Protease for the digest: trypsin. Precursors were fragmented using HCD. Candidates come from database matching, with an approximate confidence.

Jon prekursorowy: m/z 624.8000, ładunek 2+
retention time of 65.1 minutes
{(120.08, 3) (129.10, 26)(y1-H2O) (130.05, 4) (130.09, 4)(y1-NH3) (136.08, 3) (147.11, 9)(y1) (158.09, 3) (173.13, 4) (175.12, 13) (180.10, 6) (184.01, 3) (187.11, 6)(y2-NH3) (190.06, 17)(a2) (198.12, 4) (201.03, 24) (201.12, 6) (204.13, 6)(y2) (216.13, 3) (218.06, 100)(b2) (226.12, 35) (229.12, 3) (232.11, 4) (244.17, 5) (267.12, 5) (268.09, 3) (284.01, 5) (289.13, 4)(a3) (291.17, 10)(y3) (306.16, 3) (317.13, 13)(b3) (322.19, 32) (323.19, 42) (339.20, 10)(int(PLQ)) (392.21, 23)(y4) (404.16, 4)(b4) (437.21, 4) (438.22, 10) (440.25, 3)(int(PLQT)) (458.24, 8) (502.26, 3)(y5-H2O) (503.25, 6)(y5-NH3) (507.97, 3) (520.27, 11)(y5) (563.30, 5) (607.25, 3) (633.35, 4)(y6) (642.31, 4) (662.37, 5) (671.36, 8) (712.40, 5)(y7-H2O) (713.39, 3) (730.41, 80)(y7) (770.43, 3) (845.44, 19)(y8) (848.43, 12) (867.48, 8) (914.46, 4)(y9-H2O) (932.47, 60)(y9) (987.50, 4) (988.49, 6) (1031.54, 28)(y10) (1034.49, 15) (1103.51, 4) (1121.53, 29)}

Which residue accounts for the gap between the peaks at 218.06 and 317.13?
Gap 99.07: valine (V), residue mass 99.07.

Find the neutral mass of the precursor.
1247.585 Da; that is (m/z − 1.00728) times 2.

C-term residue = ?
Lysine, written K.

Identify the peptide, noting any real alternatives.
GC[+57.0215]VSDPLQTSGK, 0.99

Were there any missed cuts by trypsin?
The peptide contains none.

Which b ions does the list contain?
b2, b3 and b4.

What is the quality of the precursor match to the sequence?
The error is +3.1 ppm, given a calculated m/z of 624.7981.

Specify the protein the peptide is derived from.
Histone-lysine N-methyltransferase, H3 lysine-36 specific (NSD1, Q96L73), residues 2507 to 2518.